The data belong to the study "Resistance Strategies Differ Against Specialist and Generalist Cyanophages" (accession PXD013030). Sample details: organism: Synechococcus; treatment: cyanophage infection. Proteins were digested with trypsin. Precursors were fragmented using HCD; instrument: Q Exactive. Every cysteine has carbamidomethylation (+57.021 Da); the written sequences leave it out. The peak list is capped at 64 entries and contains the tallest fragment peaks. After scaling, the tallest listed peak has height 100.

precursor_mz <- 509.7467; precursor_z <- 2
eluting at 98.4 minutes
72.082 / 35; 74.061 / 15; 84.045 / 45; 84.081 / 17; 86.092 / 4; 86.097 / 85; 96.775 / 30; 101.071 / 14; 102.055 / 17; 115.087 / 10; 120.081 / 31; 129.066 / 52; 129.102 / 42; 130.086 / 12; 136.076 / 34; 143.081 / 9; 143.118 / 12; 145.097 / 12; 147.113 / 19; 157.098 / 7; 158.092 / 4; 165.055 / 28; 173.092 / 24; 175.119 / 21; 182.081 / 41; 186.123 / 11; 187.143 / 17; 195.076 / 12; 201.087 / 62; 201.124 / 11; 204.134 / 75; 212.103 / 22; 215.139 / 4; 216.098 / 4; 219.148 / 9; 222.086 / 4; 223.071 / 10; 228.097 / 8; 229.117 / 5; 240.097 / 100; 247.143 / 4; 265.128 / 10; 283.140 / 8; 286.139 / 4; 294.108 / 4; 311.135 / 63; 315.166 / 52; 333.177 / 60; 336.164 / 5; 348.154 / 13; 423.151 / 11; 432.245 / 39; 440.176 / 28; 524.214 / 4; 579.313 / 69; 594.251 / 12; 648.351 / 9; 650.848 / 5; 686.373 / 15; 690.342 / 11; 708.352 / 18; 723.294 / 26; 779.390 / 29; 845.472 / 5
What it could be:
1. [Gln->pyro-Glu]-QQAEFVEGK (very strong, 99%)
Modifications: cyclisation to pyroglutamate on the N-terminus
Share of listed intensity explained: 66%
Labelled peaks: 147.11 is y1, 204.13 is y2, 333.18 is y3, 432.25 is y4, 579.31 is y5, 708.35 is y6, 779.39 is y7, 240.10 is b2, 311.14 is b3, 440.18 is b4, 129.10 is y1-H2O, 130.09 is y1-NH3, 186.12 is y2-H2O, 315.17 is y3-H2O, 690.34 is y6-H2O, 222.09 is b2-H2O, 223.07 is b2-NH3, 294.11 is b3-NH3, 423.15 is b4-NH3, 84.05 is a1, 212.10 is a2, 283.14 is a3, 173.09 is int AE-CO, 201.09 is int AE, 201.12 is int VE-CO, 219.15 is int FV-CO, 229.12 is int VE, 247.14 is int FV, 286.14 is int VEG, 348.15 is int AEF, 72.08 is imm. V, 84.08 is imm. K-NH3, 101.07 is imm. Q, 102.06 is imm. E, 120.08 is imm. F